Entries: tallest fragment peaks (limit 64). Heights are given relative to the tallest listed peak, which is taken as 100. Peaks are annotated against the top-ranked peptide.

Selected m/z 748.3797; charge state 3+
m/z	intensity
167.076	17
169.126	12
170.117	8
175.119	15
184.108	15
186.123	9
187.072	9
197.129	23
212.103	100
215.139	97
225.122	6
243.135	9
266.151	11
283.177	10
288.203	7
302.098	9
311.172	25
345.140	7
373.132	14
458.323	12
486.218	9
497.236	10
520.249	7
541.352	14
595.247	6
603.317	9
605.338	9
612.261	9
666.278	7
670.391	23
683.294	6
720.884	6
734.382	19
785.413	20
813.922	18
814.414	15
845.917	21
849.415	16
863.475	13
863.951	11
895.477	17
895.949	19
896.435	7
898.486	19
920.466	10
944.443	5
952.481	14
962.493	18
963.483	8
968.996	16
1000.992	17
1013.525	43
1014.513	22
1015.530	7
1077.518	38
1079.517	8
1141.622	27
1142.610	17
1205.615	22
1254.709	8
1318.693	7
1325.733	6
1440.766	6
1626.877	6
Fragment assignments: y1+ = 175.119 | y2+ = 288.203 | y5+ = 605.338 | y6+ = 734.382 | y7+ = 849.415 | y8+ = 962.493 | y9+ = 1077.518 | y10+ = 1205.615 | y10++ = 603.317 | y11+ = 1318.693 | y15++ = 845.917 | y17++ = 952.481 | y18++ = 1000.992 | b2+ = 243.135 | y7-CH4SO+ = 785.413 | y9-CH4SO+ = 1013.525 | y10-CH4SO+ = 1141.622 | y11-CH4SO+ = 1254.709 | y12-CH4SO+ = 1325.733 | y13-CH4SO+ = 1440.766 | y15-CH4SO++ = 813.922 | y18-CH4SO++ = 968.996 | b2-H2O+ = 225.122 | a2+ = 215.139 | int GED = 302.098 | int PNV = 311.172 | int GEDA = 373.132 | int PNVGE = 497.236 | int PNVGED = 612.261
Top hit: EIPNVGEDALKDLDEM[+15.9949]GIIR (99%)
Modifications: oxidation on M16 | Elemental formula: C95H159N25O35S | Theoretical neutral mass: 2242.1151 Da | Matched intensity: 52% | Bond coverage: 12 of 19 | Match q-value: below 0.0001 | From protein: DNA-directed RNA polymerase subunit beta (rpoB, Q04IK6) | Protein positions: 808-827 | Organism: Streptococcus pneumoniae | Measured neutral mass: 2242.117 Da | Order not shown by the fragments: E1-I2, N4-V5, G6-A9, M16-I18

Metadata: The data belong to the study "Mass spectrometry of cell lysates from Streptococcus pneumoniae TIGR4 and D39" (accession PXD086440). The study's record names Streptococcus pneumoniae TIGR4 and Streptococcus pneumoniae D39. Experimental condition: strain: TIGR4; genotype: wild type; material: cell lysate; extract: size-exclusion fractions 4-5, >10 kDa, SDS-PAGE band. The proteins underwent trypsin digestion. Mass spectrometer used: Q Exactive HF.